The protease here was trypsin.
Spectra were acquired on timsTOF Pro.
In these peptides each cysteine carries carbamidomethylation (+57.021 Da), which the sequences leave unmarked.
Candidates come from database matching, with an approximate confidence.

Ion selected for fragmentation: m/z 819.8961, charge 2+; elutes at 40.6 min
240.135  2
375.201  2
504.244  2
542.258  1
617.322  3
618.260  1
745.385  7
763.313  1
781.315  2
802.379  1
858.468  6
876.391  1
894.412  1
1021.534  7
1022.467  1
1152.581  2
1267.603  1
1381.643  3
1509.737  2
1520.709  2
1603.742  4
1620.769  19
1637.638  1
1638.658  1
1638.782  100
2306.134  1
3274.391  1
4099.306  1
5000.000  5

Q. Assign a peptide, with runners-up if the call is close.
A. EKNDMYLQLEAER
Confidence: very strong

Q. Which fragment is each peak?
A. 375.201 is y3; 504.244 is y4; 617.322 is y5; 745.385 is y6; 858.468 is y7; 1021.534 is y8; 1152.581 is y9; 1267.603 is y10; 1381.643 is y11; 1509.737 is y12; 618.260 is b5; 781.315 is b6; 894.412 is b7; 1022.467 is b8; 240.135 is b2-18; 763.313 is b6-18; 876.391 is b7-18; 1638.782 is parent

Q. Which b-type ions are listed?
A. b5, b6, b7 and b8.

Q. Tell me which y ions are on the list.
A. y3, y4, y5, y6, y7, y8, y9, y10, y11 and y12.

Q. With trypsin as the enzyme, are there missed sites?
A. Count: 1. Location: after K2.